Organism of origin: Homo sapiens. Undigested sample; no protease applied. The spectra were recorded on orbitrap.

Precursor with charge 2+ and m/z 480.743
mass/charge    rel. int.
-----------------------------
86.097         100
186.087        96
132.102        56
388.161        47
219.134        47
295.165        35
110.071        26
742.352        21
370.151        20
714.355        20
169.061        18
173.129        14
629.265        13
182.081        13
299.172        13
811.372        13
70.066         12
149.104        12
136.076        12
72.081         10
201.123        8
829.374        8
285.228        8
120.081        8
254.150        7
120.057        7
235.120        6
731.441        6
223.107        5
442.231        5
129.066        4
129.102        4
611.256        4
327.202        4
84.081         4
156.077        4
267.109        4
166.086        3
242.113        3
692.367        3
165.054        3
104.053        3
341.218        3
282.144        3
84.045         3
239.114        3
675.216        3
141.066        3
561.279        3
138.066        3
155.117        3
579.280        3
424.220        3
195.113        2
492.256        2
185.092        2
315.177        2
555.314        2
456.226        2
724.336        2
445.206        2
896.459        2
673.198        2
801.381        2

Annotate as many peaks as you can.
132.10,y1
219.13,y2
388.16,b3
629.27,b6
742.35,b7
201.12,y2-18
555.31,y6-18
692.37,y7-18
370.15,b3-18
611.26,b6-18
724.34,b7-18
811.37,b8-18
223.11,a2
714.36,a7
185.09,internal PS
235.12,internal HP
242.11,internal PSG
442.23,internal PSGLS
70.07,imm. P
86.10,imm. L/I
110.07,imm. H
136.08,imm. Y

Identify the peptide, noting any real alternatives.
* SYHPSGLSL [0.99]

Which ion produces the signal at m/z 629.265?
m/z 629.265, ion b6, the first 6 residues (SYHPSG), charge 1+.